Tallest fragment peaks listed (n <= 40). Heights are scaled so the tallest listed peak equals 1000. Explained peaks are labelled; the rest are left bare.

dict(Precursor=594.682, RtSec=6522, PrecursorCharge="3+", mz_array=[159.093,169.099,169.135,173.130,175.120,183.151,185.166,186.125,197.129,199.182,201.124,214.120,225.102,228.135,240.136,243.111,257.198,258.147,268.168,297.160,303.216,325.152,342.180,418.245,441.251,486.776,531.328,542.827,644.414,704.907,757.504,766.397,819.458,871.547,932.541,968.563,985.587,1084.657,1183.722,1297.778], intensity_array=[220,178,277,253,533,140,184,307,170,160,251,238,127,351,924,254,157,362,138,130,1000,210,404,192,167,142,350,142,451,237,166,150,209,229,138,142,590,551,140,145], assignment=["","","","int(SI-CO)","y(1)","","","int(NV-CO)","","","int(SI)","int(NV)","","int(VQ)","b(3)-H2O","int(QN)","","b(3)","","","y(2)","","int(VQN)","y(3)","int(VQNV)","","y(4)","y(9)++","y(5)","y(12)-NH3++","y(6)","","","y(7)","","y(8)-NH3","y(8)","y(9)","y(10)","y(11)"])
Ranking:
1. GSIVQNVVNNLIIDKR | 99%
Elemental formula: C77H136N24O24
Share of listed intensity explained: 75%
Precursor neutral mass: 1781.024 Da
Cleavage: one end was not made by the enzyme
Order not shown by the fragments: G1-I3, V4-Q5

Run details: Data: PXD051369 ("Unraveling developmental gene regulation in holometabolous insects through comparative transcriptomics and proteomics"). Sample from Bombyx mori. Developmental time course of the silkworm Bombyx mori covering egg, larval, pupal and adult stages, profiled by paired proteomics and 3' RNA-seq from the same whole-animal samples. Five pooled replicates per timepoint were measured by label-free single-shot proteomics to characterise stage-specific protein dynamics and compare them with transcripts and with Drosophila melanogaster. Experimental condition: material: whole animal; time: egg, freshly laid (white); stage: egg. The peptides come from proteins digested with trypsin. The measurements used Orbitrap Exploris 480 as the mass spectrometer and HCD for fragmentation.